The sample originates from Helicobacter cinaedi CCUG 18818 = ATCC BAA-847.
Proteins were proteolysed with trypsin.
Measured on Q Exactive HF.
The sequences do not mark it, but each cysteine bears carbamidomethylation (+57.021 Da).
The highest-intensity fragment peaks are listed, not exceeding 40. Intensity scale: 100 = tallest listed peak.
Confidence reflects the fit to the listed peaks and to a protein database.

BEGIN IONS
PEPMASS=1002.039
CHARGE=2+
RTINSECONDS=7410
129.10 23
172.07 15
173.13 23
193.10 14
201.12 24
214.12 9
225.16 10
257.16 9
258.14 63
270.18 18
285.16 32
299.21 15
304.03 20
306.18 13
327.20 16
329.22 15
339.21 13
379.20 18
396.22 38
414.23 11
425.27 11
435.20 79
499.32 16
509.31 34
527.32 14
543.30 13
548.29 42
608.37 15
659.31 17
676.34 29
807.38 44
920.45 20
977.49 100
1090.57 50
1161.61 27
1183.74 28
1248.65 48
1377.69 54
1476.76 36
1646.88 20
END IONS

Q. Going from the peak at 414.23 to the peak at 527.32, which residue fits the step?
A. The spacing comes out at 113.09. That corresponds to leucine or isoleucine (L/I), residue mass 113.08.

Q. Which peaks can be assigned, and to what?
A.
  435.20 y3
  548.29 y4
  676.34 y5
  807.38 y6
  977.49 y8
  1090.57 y9
  1161.61 y10
  1248.65 y11
  1377.69 y12
  1476.76 y13
  1646.88 y15
  201.12 b2
  258.14 b3
  414.23 b5
  527.32 b6
  129.10 y1-H2O
  257.16 y2-H2O
  659.31 y5-NH3
  339.21 b4-H2O
  396.22 b5-H2O
  509.31 b6-H2O
  608.37 b7-H2O
  173.13 a2
  499.32 a6
  214.12 internal GVG
  270.18 internal LGV
  327.20 internal LGVG

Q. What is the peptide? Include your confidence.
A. SLGVGLVESAIGLMQICQK
P(correct): 0.99